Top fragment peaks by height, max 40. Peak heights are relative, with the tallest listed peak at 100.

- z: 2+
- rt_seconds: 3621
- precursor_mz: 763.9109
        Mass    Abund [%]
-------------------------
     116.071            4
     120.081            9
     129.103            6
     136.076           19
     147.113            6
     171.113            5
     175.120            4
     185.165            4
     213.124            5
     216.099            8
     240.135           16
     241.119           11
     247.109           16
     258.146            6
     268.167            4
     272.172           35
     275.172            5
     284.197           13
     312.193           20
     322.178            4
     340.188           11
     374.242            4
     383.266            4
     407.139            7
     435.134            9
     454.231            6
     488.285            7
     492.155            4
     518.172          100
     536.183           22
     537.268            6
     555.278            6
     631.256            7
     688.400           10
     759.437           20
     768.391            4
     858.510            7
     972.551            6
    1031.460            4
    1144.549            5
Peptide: GLLVIDDELATDPR (90%)
Mods: none | Molecular formula: C66H111N17O24 | Error: +5.5 ppm | Intensity explained: 16% | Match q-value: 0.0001 | Order not fixed by the main ion series: G1-L2, D6-D12
Peaks accounted for:
mz,ion
272.172,y2
284.197,b3
1144.549,y10
171.113,b2
383.266,b4
1031.460,y9
175.120,y1

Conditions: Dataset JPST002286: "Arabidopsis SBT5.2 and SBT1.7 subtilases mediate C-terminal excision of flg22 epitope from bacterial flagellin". Experimental condition: organism: Arabidopsis thaliana; strain: Columbia; material: submerged culture medium; genotype: wild type; medium: B5 liquid medium with 1% sucrose; extract: Lys-C/trypsin digest. Enzyme used for proteolysis: trypsin. How were the spectra acquired? On Q Exactive, using HCD.